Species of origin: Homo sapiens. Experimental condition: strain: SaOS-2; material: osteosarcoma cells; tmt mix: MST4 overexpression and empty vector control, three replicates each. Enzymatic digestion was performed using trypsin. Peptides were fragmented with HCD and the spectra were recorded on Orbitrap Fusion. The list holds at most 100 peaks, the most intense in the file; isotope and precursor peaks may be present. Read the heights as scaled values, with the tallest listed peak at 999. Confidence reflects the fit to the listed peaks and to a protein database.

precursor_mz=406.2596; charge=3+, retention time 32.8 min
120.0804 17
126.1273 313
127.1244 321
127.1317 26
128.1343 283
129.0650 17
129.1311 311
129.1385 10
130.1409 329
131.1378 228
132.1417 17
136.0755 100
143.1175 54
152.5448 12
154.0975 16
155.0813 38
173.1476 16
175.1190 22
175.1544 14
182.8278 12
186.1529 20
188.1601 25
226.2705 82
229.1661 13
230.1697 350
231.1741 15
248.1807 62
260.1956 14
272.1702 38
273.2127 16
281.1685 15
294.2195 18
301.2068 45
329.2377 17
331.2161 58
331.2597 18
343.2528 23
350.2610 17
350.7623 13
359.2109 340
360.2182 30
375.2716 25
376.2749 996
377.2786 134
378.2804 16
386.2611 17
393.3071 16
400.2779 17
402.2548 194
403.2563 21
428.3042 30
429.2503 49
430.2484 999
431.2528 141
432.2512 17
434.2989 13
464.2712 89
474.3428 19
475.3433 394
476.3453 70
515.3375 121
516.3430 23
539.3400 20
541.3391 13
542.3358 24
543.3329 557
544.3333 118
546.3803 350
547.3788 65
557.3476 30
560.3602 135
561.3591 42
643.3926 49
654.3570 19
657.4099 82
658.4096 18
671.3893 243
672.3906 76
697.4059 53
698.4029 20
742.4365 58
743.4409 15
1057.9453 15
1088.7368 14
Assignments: 376.2749 -> y1 +K(+229.16) | 475.3433 -> y2 +V | 546.3803 -> y3 +A | 359.2109 -> b1 +(+229.16)-E | 430.2484 -> b2 +A | 543.3329 -> b3 +L | 671.3893 -> b4 +Q | 657.4099 -> y4-NH3 | 331.2161 -> a1 | 402.2548 -> a2 | 515.3375 -> a3 | 643.3926 -> a4 | 230.1697 -> tag ion | 126.1273 -> reporter | 127.1244 -> reporter | 127.1317 -> reporter | 128.1343 -> reporter | 129.1311 -> reporter | 129.1385 -> reporter | 130.1409 -> reporter | 131.1378 -> reporter | 132.1417 -> reporter isotope | 231.1741 -> tag ion isotope | 377.2786 -> y1 isotope | 378.2804 -> y1 2nd isotope | 403.2563 -> a2 isotope | 431.2528 -> b2 isotope | 476.3453 -> y2 isotope | 516.3430 -> a3 isotope | 544.3333 -> b3 isotope | 547.3788 -> y3 isotope | 658.4096 -> y4-NH3 isotope | 672.3906 -> b4 isotope
What it could be:
#1 (+229.16)-EALQAVK(+229.16) (confidence 50%)
#2 (+229.16)-EAIQAVK(+229.16) (confidence 50%)
Measured neutral mass: 1215.757 Da